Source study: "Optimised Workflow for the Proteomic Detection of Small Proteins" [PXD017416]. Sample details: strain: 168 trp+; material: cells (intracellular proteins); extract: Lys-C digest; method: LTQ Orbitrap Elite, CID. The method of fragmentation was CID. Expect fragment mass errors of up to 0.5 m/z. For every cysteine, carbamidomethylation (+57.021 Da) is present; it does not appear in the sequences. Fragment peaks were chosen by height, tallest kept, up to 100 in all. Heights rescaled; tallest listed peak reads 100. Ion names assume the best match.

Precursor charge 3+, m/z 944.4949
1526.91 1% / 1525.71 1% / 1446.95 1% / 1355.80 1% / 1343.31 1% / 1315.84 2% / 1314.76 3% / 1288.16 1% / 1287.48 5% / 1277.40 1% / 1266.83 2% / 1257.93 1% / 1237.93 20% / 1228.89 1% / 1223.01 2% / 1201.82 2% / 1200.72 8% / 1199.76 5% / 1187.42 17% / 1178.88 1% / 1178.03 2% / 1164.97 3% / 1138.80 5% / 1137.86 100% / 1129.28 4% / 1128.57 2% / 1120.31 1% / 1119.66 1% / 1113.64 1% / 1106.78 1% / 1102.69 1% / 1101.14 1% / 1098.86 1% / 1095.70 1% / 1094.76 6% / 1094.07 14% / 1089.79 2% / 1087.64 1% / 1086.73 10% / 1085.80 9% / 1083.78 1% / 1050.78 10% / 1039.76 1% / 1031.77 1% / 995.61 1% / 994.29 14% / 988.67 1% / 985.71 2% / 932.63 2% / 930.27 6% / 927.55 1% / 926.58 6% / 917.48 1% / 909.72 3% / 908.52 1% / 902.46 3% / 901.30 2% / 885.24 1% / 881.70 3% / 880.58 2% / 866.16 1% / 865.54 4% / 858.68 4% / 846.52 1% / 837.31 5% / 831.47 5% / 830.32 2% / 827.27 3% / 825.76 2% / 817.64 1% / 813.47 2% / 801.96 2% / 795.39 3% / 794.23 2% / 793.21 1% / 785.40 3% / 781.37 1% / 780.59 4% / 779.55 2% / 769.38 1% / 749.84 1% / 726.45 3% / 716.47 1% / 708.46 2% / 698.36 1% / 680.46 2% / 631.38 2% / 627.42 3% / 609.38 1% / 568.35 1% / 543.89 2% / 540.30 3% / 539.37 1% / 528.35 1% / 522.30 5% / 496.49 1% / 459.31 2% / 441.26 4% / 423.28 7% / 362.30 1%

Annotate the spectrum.
631.38 is y11++; 780.59 is y14++; 865.54 is y16++; 994.29 is y18++; 1050.78 is y19++; 1094.07 is y20++; 1137.86 is y21++; 1187.42 is y22++; 1237.93 is y23++; 1287.48 is y24++; 441.26 is b4-H2O; 540.30 is b5-H2O; 627.42 is b6-H2O

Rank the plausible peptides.
EEVTVSSLQEAVQAVSSDQELLSRVK [99%]

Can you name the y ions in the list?
y11, y14, y16, y18, y19, y20, y21, y22, y23 and y24.